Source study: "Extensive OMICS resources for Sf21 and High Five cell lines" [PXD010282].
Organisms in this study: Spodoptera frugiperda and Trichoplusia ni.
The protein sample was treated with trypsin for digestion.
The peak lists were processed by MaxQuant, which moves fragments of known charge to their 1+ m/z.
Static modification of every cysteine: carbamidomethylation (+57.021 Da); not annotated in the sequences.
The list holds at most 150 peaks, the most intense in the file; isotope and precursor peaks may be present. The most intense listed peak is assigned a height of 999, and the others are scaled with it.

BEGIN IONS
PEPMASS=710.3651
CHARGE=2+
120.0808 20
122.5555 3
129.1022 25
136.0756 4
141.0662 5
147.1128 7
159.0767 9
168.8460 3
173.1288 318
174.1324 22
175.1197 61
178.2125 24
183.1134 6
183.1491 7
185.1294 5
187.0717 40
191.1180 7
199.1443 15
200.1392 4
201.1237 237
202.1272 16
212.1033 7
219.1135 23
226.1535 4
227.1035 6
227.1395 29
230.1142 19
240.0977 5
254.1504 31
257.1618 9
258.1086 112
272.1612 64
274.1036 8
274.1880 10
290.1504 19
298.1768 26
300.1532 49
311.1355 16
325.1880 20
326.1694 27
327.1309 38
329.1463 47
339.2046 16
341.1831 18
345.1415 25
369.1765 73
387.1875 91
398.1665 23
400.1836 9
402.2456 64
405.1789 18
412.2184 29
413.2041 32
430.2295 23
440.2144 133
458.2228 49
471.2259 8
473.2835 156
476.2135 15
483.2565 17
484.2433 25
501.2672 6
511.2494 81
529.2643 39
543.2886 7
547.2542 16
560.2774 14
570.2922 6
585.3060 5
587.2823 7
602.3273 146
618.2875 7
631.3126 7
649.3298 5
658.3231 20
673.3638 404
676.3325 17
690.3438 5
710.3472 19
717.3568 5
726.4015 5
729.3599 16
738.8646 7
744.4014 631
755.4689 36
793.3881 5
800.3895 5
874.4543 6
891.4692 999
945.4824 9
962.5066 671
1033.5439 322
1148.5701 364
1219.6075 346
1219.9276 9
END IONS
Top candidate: SLADAAFAAEAGAVR
Chance of being right: 0.99
Molecular formula: C61H98N18O21
Error: +0.2 ppm
Backbone bonds with an ion: 12 of 14
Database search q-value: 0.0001
Protein: Unc-112-related protein-like (LOC113498775, A0A7E5W284)
Organism: Trichoplusia ni
Neutral mass: 1418.716 Da
Ion assignments:
175.1197	y1
274.1880	y2
402.2456	y4
473.2835	y5
602.3273	y6
673.3638	y7
744.4014	y8
891.4692	y9
962.5066	y10
1033.5439	y11
1148.5701	y12
1219.6075	y13
201.1237	b2
272.1612	b3
387.1875	b4
458.2228	b5
529.2643	b6
676.3325	b7
257.1618	y2-NH3
585.3060	y6-NH3
945.4824	y10-NH3
183.1134	b2-H2O
254.1504	b3-H2O
369.1765	b4-H2O
440.2144	b5-H2O
511.2494	b6-H2O
658.3231	b7-H2O
729.3599	b8-H2O
800.3895	b9-H2O
173.1288	a2
430.2295	a5
501.2672	a6
159.0767	internal-AD-CO
185.1294	internal-LA
187.0717	internal-AD
191.1180	internal-AF-CO
219.1135	internal-AF
258.1086	internal-ADA
290.1504	internal-AAF
300.1532	internal-LAD
329.1463	internal-ADAA
405.1789	internal-DAAF
120.0808	imm(F)
174.1324	a2 isotope
202.1272	b2 isotope